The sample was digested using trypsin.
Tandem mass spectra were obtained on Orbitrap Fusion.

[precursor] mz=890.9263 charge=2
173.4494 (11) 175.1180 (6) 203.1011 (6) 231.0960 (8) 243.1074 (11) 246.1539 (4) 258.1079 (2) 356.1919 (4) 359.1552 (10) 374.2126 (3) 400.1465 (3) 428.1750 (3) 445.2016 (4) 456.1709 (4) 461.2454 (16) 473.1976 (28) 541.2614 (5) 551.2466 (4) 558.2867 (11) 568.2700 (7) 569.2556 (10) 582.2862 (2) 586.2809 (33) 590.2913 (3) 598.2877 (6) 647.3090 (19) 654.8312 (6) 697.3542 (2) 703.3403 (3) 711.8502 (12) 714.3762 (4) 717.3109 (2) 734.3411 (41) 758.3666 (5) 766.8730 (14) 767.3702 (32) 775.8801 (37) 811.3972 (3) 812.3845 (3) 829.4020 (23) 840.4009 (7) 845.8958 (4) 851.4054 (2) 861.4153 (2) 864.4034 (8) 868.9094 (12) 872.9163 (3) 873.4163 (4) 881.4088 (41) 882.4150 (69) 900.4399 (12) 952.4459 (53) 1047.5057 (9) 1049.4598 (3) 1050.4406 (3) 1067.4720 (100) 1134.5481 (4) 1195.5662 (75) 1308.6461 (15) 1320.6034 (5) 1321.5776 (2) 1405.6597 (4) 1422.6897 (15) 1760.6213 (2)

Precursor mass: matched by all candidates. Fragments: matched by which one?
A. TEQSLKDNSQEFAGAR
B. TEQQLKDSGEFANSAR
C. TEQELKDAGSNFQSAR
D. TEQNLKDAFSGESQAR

D.

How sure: very strong
Fragment matches:
175.1180	y1
203.1011	a2
231.0960	b2
243.1074	int QN
246.1539	y2
258.1079	int EQ
356.1919	int QNL
359.1552	b3
374.2126	y3
445.2016	a4
456.1709	b4-NH3
461.2454	y4
473.1976	b4
558.2867	a5
568.2700	b5-H2O
569.2556	b5-NH3
586.2809	b5
590.2913	y5
598.2877	y11 2+
647.3090	y6
654.8312	y12 2+
697.3542	b6-NH3
703.3403	y13-NH3 2+
711.8502	y13 2+
714.3762	b6
717.3109	y7-NH3
734.3411	y7
766.8730	y14-H2O 2+
767.3702	y14-NH3 2+
775.8801	y14 2+
811.3972	b7-H2O
829.4020	b7
840.4009	y15 2+
881.4088	y8
882.4150	precursor-NH3 2+
900.4399	b8
952.4459	y9
1047.5057	b9
1049.4598	y10-H2O
1050.4406	y10-NH3
1067.4720	y10
1134.5481	b10
1195.5662	y11
1308.6461	y12
1320.6034	b12
1405.6597	y13-NH3
1422.6897	y13